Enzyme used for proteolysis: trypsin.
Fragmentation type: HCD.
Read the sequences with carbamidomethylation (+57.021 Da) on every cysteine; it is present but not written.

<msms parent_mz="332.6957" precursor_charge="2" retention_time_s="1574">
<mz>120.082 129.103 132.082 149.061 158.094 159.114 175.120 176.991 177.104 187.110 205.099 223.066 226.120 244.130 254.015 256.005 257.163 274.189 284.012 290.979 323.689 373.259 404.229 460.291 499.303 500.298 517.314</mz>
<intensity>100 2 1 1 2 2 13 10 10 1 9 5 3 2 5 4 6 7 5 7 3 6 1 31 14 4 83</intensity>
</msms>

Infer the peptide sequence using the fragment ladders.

Precursor at m/z 332.6957 and 2+, hence neutral mass 663.377 Da.

Start at 19.018 (water plus a proton) and follow the y series from the C-terminus:
y1 175.120: +156.102 = R
y2 274.189: +99.069 = V
y3 373.259: +99.070 = V
y4 460.291: +87.032 = S
y5 517.314: +57.023 = G
Spacing between the final y ion and MH+: 147.07 = F

The peptide comes out as FGSVVR, calculated mass 663.370 Da.

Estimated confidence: firm
Ions assigned: 120.08 [immonium F]; 158.09 [y(1)-NH3]; 159.11 [SV-CO internal]; 175.12 [y(1)]; 177.10 [a(2)]; 187.11 [SV internal]; 205.10 [b(2)]; 226.12 [GSV-H2O internal]; 244.13 [GSV internal]; 257.16 [y(2)-NH3]; 274.19 [y(2)]; 323.69 [parent-H2O++]; 373.26 [y(3)]; 460.29 [y(4)]; 499.30 [y(5)-H2O]; 517.31 [y(5)]